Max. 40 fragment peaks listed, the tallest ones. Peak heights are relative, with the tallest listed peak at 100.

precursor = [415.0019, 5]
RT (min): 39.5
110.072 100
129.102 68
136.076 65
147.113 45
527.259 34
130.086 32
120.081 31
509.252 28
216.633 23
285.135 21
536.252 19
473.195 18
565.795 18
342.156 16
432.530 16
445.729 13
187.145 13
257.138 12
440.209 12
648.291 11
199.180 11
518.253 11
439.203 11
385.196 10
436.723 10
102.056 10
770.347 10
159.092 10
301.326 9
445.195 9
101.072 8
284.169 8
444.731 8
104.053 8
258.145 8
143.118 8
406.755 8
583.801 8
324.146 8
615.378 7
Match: TGNQHFGYLYGRYTEHK (fairly confident)
Modifications: none | Theoretical neutral mass: 2069.9708 Da | Error: +1.1 ppm | Cleavages seen: 5 of 16 | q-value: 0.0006 | Source protein: Nuclear protein localization protein 4 homolog (Nploc4, P60670) | Residues: 244-260 | Taxon: Mus musculus | Order not fixed by the main ion series: T1-Y8, G11-E15
Fragment ions:
110.072 100 immonium H
129.102 68 y1-H2O
136.076 65 immonium Y
147.113 45 y1
527.259 34 y8 2+
130.086 32 y1-NH3
120.081 31 immonium F
509.252 28 none
216.633 23 none
285.135 21 internal HF
536.252 19 none
473.195 18 none
565.795 18 none
342.156 16 internal HFG
432.530 16 none
445.729 13 y7 2+
187.145 13 none
257.138 12 internal HF-CO
440.209 12 none
648.291 11 none
199.180 11 none
518.253 11 y8-H2O 2+
439.203 11 none
385.196 10 none
436.723 10 y7-H2O 2+
102.056 10 immonium E
770.347 10 none
159.092 10 none
301.326 9 none
445.195 9 none
101.072 8 immonium Q
284.169 8 y2
444.731 8 none
104.053 8 none
258.145 8 none
143.118 8 none
406.755 8 none
583.801 8 y9 2+
324.146 8 none
615.378 7 none

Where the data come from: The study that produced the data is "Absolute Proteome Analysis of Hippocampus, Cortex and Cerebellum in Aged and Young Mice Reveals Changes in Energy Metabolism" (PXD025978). The biological material was derived from Mus musculus. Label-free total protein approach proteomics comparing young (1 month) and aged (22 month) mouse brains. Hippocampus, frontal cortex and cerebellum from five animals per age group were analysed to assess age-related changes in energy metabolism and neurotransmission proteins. Peptides were produced with trypsin as the protease. MS instrument: Q Exactive HF | fragmentation: HCD.